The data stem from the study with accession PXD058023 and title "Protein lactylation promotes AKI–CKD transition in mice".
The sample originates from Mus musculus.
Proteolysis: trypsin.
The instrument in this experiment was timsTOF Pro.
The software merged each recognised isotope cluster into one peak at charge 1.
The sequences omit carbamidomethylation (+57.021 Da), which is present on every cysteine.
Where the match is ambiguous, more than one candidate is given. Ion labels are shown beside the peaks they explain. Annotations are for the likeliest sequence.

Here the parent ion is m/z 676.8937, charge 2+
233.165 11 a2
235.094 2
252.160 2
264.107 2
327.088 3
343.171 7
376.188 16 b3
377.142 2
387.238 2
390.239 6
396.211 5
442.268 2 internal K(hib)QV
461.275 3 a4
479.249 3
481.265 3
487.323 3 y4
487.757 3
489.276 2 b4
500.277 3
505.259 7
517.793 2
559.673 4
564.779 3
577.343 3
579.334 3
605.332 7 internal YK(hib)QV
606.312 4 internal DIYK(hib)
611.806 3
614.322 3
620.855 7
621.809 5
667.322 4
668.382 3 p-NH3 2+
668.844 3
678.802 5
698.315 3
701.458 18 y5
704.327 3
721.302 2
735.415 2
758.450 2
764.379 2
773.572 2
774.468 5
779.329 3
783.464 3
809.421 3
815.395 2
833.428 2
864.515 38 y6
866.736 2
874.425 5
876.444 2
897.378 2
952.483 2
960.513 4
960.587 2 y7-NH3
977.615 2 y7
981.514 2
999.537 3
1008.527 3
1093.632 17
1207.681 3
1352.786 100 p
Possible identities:
1) LFDIYK(hib)QVLK [40%]